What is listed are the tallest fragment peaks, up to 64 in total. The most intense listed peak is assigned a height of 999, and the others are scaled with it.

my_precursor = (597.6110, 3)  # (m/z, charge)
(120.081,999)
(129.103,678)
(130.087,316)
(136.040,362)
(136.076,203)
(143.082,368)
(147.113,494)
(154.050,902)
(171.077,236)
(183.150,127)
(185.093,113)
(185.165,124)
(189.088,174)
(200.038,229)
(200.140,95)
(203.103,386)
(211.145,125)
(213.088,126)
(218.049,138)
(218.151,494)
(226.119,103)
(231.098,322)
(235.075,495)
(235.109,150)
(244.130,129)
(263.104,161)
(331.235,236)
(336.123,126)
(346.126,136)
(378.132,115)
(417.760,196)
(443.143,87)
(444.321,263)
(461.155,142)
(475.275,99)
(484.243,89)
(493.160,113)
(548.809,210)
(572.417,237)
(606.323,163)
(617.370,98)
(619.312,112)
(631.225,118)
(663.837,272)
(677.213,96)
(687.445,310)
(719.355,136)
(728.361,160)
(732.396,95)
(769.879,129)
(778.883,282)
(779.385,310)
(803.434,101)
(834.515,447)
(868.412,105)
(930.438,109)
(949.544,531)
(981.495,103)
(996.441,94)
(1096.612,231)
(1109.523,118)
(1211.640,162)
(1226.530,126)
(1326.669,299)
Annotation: 120.081: immonium F; 129.103: y1-H2O; 130.087: y1-NH3; 147.113: y1; 171.077: b2-CH4SO; 200.140: y2-H2O; 203.103: internal TE-CO; 213.088: internal TE-H2O; 218.151: y2; 231.098: internal TE; 235.075: b2; 235.109: internal DF-CO; 244.130: internal DK; 263.104: internal DF; 331.235: y3; 336.123: b3; 346.126: internal TED; 378.132: internal M(+15.99)TE; 417.760: y7++; 444.321: y4; 461.155: internal TEDD; 475.275: y8++; 493.160: internal M(+15.99)TED; 548.809: y9++; 572.417: y5; 606.323: y10++; 631.225: b6-CH4SO; 663.837: y11++; 677.213: b6-H2O; 687.445: y6; 719.355: y12-H2O++; 728.361: y12++; 769.879: y13-H2O++; 778.883: y13++; 779.385: y13++ M+1; 834.515: y7; 949.544: y8; 1096.612: y9; 1211.640: y10; 1326.669: y11
Proposed sequence: SM(+15.99)TEDDFDFDKLLAK - secure
Theoretical neutral mass: 1789.8080 Da; Neutral mass: 1789.811 Da

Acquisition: Organism: Borreliella burgdorferi. Experimental condition: run type: fraction series; strain: B31-5A4; extract: total proteome, high pH reversed-phase fractionation; fraction: fraction 14.